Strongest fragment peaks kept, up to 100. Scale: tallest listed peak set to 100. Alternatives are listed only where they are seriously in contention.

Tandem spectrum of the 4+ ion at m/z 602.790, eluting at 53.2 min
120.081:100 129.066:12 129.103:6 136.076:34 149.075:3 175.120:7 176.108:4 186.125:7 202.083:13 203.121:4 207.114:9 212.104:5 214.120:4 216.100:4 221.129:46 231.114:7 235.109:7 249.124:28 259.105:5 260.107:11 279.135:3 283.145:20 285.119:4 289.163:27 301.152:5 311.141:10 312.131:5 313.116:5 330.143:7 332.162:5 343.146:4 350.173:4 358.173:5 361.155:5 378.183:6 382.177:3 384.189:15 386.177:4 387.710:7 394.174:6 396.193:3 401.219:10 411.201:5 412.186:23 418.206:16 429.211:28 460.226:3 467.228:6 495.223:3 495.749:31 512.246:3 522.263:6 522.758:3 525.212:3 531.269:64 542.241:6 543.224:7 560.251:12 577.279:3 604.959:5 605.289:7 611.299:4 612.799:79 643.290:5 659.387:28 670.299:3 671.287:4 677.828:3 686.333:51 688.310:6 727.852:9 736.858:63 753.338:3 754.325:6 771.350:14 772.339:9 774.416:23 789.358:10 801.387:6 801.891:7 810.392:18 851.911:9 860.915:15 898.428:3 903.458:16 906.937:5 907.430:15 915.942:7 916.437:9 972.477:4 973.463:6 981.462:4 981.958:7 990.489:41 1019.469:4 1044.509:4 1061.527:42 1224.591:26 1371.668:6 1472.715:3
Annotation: 175.12 y1 +R; 289.16 y2 +N; 418.21 y3 +E; 659.39 y5 +KL; 774.42 y6 +D; 387.71 y6(2+); 903.46 y7 +E; 990.49 y8 +S; 495.75 y8(2+); 1061.53 y9 +A; 531.27 y9(2+); 1224.59 y10 +Y; 612.80 y10(2+); 1371.67 y11 +F; 686.33 y11(2+); 1472.72 y12 +T; 736.86 y12(2+); 810.39 y13(2+) +F; 860.92 y14(2+) +T; 129.07 b2 +AG; 216.10 b3 +S; 330.14 b4 +N; 429.21 b5 +V; 560.25 b6 +M; 688.31 b7 +Q; 789.36 b8 +T; 972.48 y8-H2O; 973.46 y8-NH3; 1044.51 y9-NH3; 522.26 y9-H2O(2+); 522.76 y9-NH3(2+); 727.85 y12-H2O(2+); 801.39 y13-H2O(2+); 851.91 y14-H2O(2+); 915.94 y15-H2O(2+); 916.44 y15-NH3(2+); 981.46 y16-H2O(2+); 981.96 y16-NH3(2+); 312.13 b4-H2O; 313.12 b4-NH3; 411.20 b5-H2O; 412.19 b5-NH3; 542.24 b6-H2O; 543.22 b6-NH3; 670.30 b7-H2O; 671.29 b7-NH3; 771.35 b8-H2O; 772.34 b8-NH3; 1019.47 b10-H2O; 401.22 a5; 186.13 NV-CO internal; 202.08 SN internal; 207.11 YA-CO internal; 214.12 NV internal; 221.13 TF-CO internal; 231.11 TF-H2O internal; 235.11 YA internal; 249.12 TF internal; 259.11 GSN internal; 260.11 MQ internal; 283.15 FY-CO internal; 301.15 SNV internal; 311.14 FY internal; 332.16 TFT-H2O internal; 343.15 MQT-H2O internal; 350.17 TFT internal; 358.17 GSNV internal; 361.16 MQT internal; 378.18 FTF-H2O internal; 382.18 FYA internal; 396.19 FTF internal; 460.23 VMQT internal; 120.08 imm(F); 136.08 imm(Y); 801.89 y13-H2O(2+) isotope
Call: AGSNVMQTFTFYASEDKLENR
Match probability: 0.99
Other contenders: none
PTMs: none; Elemental formula: C104H158N28O36S; Source protein: Betaine--homocysteine S-methyltransferase 1 (BHMT, Q93088); Measured neutral mass: 2407.131 Da; Stretches of unproven order: A1-G2, K17-L18

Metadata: The specimen is from Homo sapiens. Digested with trypsin. Fragmentation type: HCD.